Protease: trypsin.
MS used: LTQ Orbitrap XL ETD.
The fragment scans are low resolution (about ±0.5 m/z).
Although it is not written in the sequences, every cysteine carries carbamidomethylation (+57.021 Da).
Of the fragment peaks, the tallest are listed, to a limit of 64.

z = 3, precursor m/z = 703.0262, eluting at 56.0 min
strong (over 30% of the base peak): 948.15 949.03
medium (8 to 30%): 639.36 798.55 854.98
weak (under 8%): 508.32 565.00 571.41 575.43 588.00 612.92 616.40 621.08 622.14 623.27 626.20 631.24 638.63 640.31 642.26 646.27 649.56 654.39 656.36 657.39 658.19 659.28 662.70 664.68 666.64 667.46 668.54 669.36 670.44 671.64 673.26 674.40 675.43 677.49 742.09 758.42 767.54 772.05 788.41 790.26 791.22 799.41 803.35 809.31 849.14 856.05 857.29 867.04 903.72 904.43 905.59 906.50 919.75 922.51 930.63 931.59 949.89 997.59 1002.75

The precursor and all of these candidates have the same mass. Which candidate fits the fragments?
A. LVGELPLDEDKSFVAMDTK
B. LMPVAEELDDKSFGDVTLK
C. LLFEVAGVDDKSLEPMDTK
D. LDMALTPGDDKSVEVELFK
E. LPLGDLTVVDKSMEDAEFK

A fits best. Matched b and y ions: 10 for A, 8 for B, 7 for C, 5 for D and 4 for E.

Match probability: 99%
Peak labels: 798.55 (y14++ or b15-H2O++), 854.98 (y15++), 948.15 (y17++)